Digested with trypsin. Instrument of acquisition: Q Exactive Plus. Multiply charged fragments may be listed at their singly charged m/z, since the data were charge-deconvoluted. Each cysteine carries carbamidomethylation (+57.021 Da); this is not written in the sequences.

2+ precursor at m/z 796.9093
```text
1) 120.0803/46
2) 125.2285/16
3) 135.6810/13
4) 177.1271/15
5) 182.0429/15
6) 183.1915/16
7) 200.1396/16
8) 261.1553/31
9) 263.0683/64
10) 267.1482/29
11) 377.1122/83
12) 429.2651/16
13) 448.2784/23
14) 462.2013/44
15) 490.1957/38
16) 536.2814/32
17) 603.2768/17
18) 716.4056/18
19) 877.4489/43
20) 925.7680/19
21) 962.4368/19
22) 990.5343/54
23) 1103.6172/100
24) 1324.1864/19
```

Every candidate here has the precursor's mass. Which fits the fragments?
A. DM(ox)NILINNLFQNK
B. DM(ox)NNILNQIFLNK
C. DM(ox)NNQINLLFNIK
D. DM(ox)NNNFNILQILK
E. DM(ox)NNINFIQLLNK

A

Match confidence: firm
Annotation: 261.1553 is y2 +NK; 536.2814 is y4 +FQ; 877.4489 is y7 +NNL; 990.5343 is y8 +I; 1103.6172 is y9 +L; 263.0683 is b2 +DM(ox); 377.1122 is b3 +N; 490.1957 is b4 +I; 603.2768 is b5 +L; 462.2013 is a4; 120.0803 is imm. F